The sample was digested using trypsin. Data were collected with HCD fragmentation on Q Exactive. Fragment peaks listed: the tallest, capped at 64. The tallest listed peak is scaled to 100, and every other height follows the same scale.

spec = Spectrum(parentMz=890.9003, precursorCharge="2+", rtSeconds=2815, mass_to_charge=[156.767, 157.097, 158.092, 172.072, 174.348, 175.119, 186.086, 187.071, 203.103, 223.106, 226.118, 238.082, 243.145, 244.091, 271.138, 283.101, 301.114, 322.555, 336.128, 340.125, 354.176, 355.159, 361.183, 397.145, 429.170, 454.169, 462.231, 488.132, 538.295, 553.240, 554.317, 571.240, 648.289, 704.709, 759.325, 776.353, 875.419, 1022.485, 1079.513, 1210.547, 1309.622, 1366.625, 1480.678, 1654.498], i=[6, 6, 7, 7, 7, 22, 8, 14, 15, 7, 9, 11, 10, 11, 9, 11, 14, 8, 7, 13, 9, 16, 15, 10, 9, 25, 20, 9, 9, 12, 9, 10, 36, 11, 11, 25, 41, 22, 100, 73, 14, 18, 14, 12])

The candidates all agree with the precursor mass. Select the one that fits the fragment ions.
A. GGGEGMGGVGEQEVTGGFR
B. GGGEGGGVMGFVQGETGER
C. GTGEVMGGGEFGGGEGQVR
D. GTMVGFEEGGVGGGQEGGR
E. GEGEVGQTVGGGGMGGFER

Option B.

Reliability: 0.99
Labelled peaks: 157.097 is GV internal, 158.092 is y1-NH3, 172.072 is b3, 175.119 is y1, 186.086 is QG internal, 187.071 is GE internal, 244.091 is GGE internal, 271.138 is GGGV internal, 283.101 is b4-H2O, 301.114 is b4, 340.125 is b5-H2O, 361.183 is y3, 397.145 is b6-H2O, 454.169 is b7-H2O, 462.231 is y4, 553.240 is b8-H2O, 571.240 is b8, 648.289 is y6, 759.325 is y7-NH3, 776.353 is y7, 875.419 is y8, 1022.485 is y9, 1079.513 is y10, 1210.547 is y11, 1309.622 is y12, 1366.625 is y13, 1480.678 is y15